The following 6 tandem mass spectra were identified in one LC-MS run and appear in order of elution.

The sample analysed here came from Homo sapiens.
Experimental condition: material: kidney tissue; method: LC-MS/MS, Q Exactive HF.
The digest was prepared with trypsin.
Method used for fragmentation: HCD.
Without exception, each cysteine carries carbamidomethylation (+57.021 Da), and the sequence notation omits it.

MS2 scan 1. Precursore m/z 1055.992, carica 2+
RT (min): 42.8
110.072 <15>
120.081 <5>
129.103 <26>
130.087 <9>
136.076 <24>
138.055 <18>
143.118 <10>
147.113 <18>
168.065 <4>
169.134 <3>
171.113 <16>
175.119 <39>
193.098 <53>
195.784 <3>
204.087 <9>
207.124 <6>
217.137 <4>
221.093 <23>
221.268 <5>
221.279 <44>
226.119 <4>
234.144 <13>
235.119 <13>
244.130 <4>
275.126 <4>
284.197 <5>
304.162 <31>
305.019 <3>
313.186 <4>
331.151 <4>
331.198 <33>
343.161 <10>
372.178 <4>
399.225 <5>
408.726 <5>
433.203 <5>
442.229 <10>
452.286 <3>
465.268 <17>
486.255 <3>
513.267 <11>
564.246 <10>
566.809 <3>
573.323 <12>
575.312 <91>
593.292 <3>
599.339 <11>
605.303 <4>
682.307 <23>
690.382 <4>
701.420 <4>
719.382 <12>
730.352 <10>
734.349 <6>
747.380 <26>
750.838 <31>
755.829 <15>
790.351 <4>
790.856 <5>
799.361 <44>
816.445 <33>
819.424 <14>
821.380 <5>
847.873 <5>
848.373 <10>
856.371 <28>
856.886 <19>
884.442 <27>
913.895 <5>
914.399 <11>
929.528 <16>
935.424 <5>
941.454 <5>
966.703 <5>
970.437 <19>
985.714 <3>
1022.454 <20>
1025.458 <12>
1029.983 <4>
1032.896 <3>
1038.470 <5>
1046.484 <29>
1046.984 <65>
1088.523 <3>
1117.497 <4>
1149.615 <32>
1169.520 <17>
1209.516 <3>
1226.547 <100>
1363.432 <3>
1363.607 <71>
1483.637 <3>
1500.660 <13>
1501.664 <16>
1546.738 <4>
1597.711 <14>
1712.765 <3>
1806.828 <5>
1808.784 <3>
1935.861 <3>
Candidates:
1. AVLDNPHHGFSNSGIMEER picked at isotope +1 | high
Peak labels: 175.119 = y(1) +R; 304.162 = y(2) +E; 433.203 = y(3) +E; 564.246 = y(4) +M; 734.349 = y(6) +GI; 821.380 = y(7) +S; 935.424 = y(8) +N; 1022.454 = y(9) +S; 1169.520 = y(10) +F; 1226.547 = y(11) +G; 1363.607 = y(12) +H; 682.307 = y(12)^2; 1500.660 = y(13) +H; 750.838 = y(13)^2; 1597.711 = y(14) +P; 799.361 = y(14)^2; 913.895 = y(16)^2 +DN; 970.437 = y(17)^2 +L; 171.113 = b(2) +AV; 284.197 = b(3) +L; 399.225 = b(4) +D; 513.267 = b(5) +N; 747.380 = b(7) +PH; 884.442 = b(8) +H; 941.454 = b(9) +G; 1088.523 = b(10) +F; 1546.738 = b(15); 1806.828 = b(17) +ME; 1935.861 = b(18) +E; 1209.516 = y(11)-NH3; 1483.637 = y(13)-NH3; 790.351 = y(14)-H2O^2; 790.856 = y(14)-NH3^2; 847.873 = y(15)-NH3^2; 1808.784 = y(16)-H2O; 593.292 = b(6)-NH3; 730.352 = b(7)-NH3; 143.118 = a(2); 719.382 = a(7); 1046.484 = precursor-H2O^2; 1046.984 = precursor-NH3^2; 207.124 = internal PH-CO; 235.119 = internal PH; 275.126 = internal HH; 343.161 = internal LDN; 372.178 = internal PHH; 442.229 = internal VLDN; 110.072 = imm. H; 120.081 = imm. F; 848.373 = y(15)-NH3^2+i; 914.399 = y(16)^2+i; 1501.664 = y(13)+i

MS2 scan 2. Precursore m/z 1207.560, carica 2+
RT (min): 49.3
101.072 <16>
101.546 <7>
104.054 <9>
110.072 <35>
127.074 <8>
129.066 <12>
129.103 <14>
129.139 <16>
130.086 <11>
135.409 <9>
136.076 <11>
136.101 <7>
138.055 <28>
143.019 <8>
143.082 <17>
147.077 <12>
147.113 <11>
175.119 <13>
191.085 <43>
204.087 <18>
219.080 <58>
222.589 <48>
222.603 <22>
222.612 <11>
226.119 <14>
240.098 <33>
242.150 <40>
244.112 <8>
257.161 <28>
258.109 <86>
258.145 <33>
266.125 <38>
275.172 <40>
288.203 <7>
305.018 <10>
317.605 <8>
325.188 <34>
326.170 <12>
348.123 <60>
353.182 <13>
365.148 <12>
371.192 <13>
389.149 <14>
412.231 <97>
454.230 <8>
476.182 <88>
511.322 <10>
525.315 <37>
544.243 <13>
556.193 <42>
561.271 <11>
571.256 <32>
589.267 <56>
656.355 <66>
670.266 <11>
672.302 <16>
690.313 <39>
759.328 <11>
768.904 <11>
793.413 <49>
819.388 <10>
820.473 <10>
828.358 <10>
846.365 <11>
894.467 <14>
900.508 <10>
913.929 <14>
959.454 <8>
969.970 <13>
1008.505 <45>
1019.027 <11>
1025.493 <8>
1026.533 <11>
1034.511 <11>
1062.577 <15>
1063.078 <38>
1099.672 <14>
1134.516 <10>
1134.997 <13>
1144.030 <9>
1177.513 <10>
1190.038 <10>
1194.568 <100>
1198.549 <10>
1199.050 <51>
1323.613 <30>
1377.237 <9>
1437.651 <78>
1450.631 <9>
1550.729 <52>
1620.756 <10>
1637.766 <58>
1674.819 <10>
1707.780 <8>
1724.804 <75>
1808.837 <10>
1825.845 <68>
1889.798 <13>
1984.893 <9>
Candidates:
1. SMEQLTSSLNEGENTHMIHQK | very high
Peak labels: 147.113 = y(1) +K; 275.172 = y(2) +Q; 412.231 = y(3) +H; 525.315 = y(4) +I; 656.355 = y(5) +M; 793.413 = y(6) +H; 894.467 = y(7) +T; 1008.505 = y(8) +N; 1194.568 = y(10) +GE; 1323.613 = y(11) +E; 1437.651 = y(12) +N; 1550.729 = y(13) +L; 1637.766 = y(14) +S; 819.388 = y(14)^2; 1724.804 = y(15) +S; 1825.845 = y(16) +T; 969.970 = y(17)^2 +L; 219.080 = b(2) +SM; 348.123 = b(3) +E; 476.182 = b(4) +Q; 589.267 = b(5) +L; 690.313 = b(6) +T; 1889.798 = b(17); 1134.516 = b(20)^2 +IHQ; 129.103 = y(1)-H2O; 130.086 = y(1)-NH3; 257.161 = y(2)-H2O; 258.145 = y(2)-NH3; 1620.756 = y(14)-NH3; 1707.780 = y(15)-NH3; 1808.837 = y(16)-NH3; 1025.493 = y(18)-NH3^2; 571.256 = b(5)-H2O; 672.302 = b(6)-H2O; 759.328 = b(7)-H2O; 846.365 = b(8)-H2O; 959.454 = b(9)-H2O; 1984.893 = b(18)-H2O; 191.085 = a(2); 561.271 = a(5); 1198.549 = precursor-H2O^2; 1199.050 = precursor-NH3^2; 240.098 = internal EQ-H2O; 242.150 = internal QL; 258.109 = internal EQ; 266.125 = internal HQ; 353.182 = internal EQL-H2O; 371.192 = internal EQL; 389.149 = internal MEQ; 101.072 = imm. Q; 104.054 = imm. M; 110.072 = imm. H

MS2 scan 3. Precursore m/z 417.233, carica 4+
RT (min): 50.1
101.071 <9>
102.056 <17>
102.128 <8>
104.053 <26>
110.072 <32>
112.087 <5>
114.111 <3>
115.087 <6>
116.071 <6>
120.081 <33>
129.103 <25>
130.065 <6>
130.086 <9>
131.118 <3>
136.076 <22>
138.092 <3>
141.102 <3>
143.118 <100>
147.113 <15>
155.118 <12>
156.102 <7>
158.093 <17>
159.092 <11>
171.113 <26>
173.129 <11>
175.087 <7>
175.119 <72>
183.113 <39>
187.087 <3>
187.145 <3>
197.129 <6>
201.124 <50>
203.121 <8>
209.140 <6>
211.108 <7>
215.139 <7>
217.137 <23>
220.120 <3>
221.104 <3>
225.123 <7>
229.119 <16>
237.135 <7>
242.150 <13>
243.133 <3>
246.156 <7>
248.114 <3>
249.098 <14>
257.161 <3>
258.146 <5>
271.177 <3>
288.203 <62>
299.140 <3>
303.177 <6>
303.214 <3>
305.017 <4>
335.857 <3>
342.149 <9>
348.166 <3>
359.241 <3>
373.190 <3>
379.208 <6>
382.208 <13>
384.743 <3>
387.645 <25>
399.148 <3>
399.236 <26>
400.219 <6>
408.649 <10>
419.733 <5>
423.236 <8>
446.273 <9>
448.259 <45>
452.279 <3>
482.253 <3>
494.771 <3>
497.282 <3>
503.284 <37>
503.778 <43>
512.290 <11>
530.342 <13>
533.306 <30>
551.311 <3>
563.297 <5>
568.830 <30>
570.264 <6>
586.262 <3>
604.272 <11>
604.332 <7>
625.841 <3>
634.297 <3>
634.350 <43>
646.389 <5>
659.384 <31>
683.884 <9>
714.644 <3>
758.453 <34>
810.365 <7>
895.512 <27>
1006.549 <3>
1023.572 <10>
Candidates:
1. AVEVMIQHVENLKR | very high
Peak labels: 175.119 = y(1) +R; 303.214 = y(2) +K; 530.342 = y(4) +NL; 659.384 = y(5) +E; 758.453 = y(6) +V; 895.512 = y(7) +H; 448.259 = y(7)^2; 1023.572 = y(8) +Q; 512.290 = y(8)^2; 568.830 = y(9)^2 +I; 634.350 = y(10)^2 +M; 423.236 = y(10)^3; 683.884 = y(11)^2 +V; 171.113 = b(2) +AV; 158.093 = y(1)-NH3; 257.161 = y(4)-NH3^2; 1006.549 = y(8)-NH3; 503.284 = y(8)-H2O^2; 503.778 = y(8)-NH3^2; 625.841 = y(10)-NH3^2; 143.118 = a(2); 201.124 = internal VE-CO; 209.140 = internal HV-CO; 211.108 = internal VE-H2O; 229.119 = internal VE; 237.135 = internal HV; 242.150 = internal IQ; 373.190 = internal MIQ; 379.208 = internal IQH; 101.071 = imm. Q; 102.056 = imm. E; 104.053 = imm. M; 110.072 = imm. H; 112.087 = imm. R-NH3

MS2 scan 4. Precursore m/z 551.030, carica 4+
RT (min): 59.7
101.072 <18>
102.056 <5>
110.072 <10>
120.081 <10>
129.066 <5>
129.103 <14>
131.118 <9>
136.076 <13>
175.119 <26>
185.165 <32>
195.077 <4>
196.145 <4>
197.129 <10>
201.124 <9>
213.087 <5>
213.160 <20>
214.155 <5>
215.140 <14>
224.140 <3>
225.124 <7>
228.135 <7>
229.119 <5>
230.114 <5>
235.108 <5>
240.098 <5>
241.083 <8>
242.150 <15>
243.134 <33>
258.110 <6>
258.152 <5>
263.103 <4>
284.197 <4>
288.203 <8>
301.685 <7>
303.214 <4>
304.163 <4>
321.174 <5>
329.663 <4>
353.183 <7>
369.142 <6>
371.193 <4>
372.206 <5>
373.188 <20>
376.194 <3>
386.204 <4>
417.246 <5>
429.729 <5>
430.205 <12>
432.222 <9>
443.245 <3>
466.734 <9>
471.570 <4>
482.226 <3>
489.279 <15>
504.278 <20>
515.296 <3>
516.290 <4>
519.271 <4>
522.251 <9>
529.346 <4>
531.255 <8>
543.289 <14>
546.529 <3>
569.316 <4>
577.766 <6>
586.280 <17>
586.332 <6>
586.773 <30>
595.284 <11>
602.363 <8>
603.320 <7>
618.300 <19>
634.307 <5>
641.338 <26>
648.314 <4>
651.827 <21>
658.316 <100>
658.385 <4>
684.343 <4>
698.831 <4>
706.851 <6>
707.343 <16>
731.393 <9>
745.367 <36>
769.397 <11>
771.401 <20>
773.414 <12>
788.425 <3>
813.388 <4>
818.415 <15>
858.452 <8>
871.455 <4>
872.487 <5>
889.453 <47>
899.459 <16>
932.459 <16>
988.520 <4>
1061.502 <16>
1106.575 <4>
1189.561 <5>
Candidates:
1. SRGELDLQLQEYQHSLER | very high
Peak labels: 175.119 = y(1) +R; 304.163 = y(2) +E; 417.246 = y(3) +L; 504.278 = y(4) +S; 641.338 = y(5) +H; 321.174 = y(5)^2; 769.397 = y(6) +Q; 932.459 = y(7) +Y; 466.734 = y(7)^2; 1061.502 = y(8) +E; 531.255 = y(8)^2; 1189.561 = y(9) +Q; 595.284 = y(9)^2; 651.827 = y(10)^2 +L; 430.205 = b(4); 543.289 = b(5) +L; 658.316 = b(6) +D; 329.663 = b(6)^2; 771.401 = b(7) +L; 386.204 = b(7)^2; 899.459 = b(8) +Q; 376.194 = y(6)-H2O^2; 522.251 = y(8)-H2O^2; 586.280 = y(9)-H2O^2; 586.773 = y(9)-NH3^2; 706.851 = y(11)-H2O^2; 707.343 = y(11)-NH3^2; 515.296 = a(5); 546.529 = precursor-H2O^4; 201.124 = internal SL; 214.155 = internal LQ-CO; 215.140 = internal EL-CO; 225.124 = internal EL-H2O; 229.119 = internal LD; 230.114 = internal QE-CO; 240.098 = internal QE-H2O; 242.150 = internal LQ; 243.134 = internal EL; 258.110 = internal QE; 353.183 = internal LQE-H2O; 371.193 = internal LQE; 101.072 = imm. Q; 102.056 = imm. E; 110.072 = imm. H; 136.076 = imm. Y
Likely also present: LVASLWGAER, 2+, precursor 551.31. Ions: 213.160 = b(2); 284.197 = b(3); 432.222 = y(4); 618.300 = y(5); 818.415 = y(7); 889.453 = y(8); 988.520 = y(9)

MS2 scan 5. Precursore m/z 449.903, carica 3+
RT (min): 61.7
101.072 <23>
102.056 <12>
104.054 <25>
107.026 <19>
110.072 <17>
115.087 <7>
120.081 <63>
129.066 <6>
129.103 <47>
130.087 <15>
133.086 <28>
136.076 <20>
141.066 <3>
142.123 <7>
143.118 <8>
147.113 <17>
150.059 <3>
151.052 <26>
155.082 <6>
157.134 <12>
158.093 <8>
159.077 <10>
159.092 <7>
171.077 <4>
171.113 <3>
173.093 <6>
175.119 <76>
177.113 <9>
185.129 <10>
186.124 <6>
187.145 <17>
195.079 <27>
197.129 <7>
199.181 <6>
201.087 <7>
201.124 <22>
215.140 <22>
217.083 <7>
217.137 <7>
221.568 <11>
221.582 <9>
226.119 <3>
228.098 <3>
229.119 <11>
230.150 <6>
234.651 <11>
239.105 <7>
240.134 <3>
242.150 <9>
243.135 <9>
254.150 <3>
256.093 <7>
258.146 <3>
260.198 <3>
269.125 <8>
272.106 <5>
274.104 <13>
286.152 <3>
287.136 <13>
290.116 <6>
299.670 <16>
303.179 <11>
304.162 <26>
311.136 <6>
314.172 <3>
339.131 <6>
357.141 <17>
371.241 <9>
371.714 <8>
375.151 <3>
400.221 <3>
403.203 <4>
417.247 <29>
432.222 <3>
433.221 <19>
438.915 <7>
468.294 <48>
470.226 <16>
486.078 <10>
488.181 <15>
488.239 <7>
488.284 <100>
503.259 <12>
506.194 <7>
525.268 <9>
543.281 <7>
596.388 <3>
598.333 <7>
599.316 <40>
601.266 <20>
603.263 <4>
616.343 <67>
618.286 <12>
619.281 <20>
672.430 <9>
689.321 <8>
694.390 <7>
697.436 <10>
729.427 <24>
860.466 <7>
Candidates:
1. ITDGTMLQAIER | very high
Peak labels: 175.119 = y(1) +R; 304.162 = y(2) +E; 417.247 = y(3) +I; 488.284 = y(4) +A; 616.343 = y(5) +Q; 729.427 = y(6) +L; 860.466 = y(7) +M; 215.140 = b(2) +IT; 488.239 = b(5) +DGT; 619.281 = b(6) +M; 158.093 = y(1)-NH3; 286.152 = y(2)-H2O; 287.136 = y(2)-NH3; 400.221 = y(3)-NH3; 598.333 = y(5)-H2O; 599.316 = y(5)-NH3; 299.670 = y(5)-H2O^2; 197.129 = b(2)-H2O; 470.226 = b(5)-H2O; 601.266 = b(6)-H2O; 187.145 = a(2); 256.093 = internal TDG-H2O; 272.106 = internal GTM-H2O; 274.104 = internal TDG; 290.116 = internal GTM; 314.172 = internal AIE; 375.151 = internal TDGT; 403.203 = internal GTML; 101.072 = imm. Q; 102.056 = imm. E; 104.054 = imm. M

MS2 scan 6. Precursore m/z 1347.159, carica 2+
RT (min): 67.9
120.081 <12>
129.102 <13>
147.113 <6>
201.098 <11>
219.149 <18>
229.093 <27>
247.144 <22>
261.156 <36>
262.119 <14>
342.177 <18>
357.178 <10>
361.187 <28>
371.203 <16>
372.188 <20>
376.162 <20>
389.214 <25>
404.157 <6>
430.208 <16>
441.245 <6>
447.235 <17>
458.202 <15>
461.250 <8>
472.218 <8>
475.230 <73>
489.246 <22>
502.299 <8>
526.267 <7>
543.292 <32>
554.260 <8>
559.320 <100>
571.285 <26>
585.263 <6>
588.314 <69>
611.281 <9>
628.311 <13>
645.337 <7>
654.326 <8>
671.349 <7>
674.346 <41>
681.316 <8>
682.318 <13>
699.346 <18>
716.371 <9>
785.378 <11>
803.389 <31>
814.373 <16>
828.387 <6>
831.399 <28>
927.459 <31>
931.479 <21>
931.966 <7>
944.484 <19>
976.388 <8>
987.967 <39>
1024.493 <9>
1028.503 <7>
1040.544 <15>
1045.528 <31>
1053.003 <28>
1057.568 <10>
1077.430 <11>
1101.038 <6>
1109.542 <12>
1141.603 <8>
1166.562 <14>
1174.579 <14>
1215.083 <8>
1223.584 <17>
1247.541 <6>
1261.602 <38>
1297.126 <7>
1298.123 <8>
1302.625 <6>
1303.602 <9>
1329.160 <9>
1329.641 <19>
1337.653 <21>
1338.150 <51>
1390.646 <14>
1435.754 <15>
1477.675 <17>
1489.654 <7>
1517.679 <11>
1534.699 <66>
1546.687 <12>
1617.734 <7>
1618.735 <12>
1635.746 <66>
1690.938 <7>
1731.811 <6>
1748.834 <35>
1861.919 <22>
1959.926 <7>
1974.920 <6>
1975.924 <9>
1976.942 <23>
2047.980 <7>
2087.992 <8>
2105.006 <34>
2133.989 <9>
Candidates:
1. VFNNIGADLLTGSESENKEDGLQNK picked at isotope +1 | high
Peak labels: 147.113 = y(1) +K; 261.156 = y(2) +N; 389.214 = y(3) +Q; 502.299 = y(4) +L; 559.320 = y(5) +G; 674.346 = y(6) +D; 803.389 = y(7) +E; 931.479 = y(8) +K; 1045.528 = y(9) +N; 1174.579 = y(10) +E; 1261.602 = y(11) +S; 1390.646 = y(12) +E; 1477.675 = y(13) +S; 1534.699 = y(14) +G; 1635.746 = y(15) +T; 1748.834 = y(16) +L; 1861.919 = y(17) +L; 1976.942 = y(18) +D; 2047.980 = y(19) +A; 1024.493 = y(19)^2; 2105.006 = y(20) +G; 1053.003 = y(20)^2; 1109.542 = y(21)^2 +I; 1166.562 = y(22)^2 +N; 1223.584 = y(23)^2 +N; 1297.126 = y(24)^2 +F; 247.144 = b(2) +VF; 361.187 = b(3) +N; 475.230 = b(4) +N; 588.314 = b(5) +I; 645.337 = b(6) +G; 716.371 = b(7) +A; 831.399 = b(8) +D; 944.484 = b(9) +L; 1057.568 = b(10) +L; 2133.989 = b(20); 129.102 = y(1)-H2O; 371.203 = y(3)-H2O; 372.188 = y(3)-NH3; 785.378 = y(7)-H2O; 1028.503 = y(9)-NH3; 1517.679 = y(14)-NH3; 1617.734 = y(15)-H2O; 1731.811 = y(16)-NH3; 1959.926 = y(18)-NH3; 1101.038 = y(21)-NH3^2; 1215.083 = y(23)-NH3^2; 458.202 = b(4)-NH3; 571.285 = b(5)-NH3; 628.311 = b(6)-NH3; 699.346 = b(7)-NH3; 814.373 = b(8)-NH3; 927.459 = b(9)-NH3; 1040.544 = b(10)-NH3; 219.149 = a(2); 447.235 = a(4); 1337.653 = precursor-H2O^2; 1338.150 = precursor-NH3^2; 201.098 = internal NN-CO; 229.093 = internal NN; 262.119 = internal FN; 342.177 = internal NNI; 357.178 = internal IGAD; 376.162 = internal FNN; 489.246 = internal FNNI; 120.081 = imm. F; 1618.735 = y(15)-H2O+i